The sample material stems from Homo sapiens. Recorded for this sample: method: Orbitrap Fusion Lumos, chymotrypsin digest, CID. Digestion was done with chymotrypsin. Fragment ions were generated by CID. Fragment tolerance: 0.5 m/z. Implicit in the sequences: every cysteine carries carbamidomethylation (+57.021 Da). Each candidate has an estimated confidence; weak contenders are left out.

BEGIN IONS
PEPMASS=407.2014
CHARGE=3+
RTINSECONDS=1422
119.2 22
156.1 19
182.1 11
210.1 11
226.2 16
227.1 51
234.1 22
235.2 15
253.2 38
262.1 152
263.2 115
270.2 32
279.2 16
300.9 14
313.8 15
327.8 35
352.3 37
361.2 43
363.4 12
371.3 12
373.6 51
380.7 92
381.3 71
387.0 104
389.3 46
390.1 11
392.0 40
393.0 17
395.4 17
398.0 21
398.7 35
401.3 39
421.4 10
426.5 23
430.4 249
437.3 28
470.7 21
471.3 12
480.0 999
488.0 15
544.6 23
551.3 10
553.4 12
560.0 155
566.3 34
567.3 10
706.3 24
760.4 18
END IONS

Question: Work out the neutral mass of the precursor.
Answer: 1218.582 Da, the result of (m/z minus 1.00728) times 3.

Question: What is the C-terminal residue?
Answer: H = histidine.

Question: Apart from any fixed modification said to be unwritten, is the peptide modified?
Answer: No, none.

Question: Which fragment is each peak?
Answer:
ion	m/z
a2	234.1
y2	253.2
b2	262.1
b6++	327.8
y6++	352.3
b3	361.2
y7++	380.7
y8++	430.4
y4	437.3
y9++	480.0
y10++	560.0
y5	566.3
y5 isotope	567.3
y7	760.4

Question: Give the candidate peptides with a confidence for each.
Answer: {"TCVVGHEALPH": 0.99}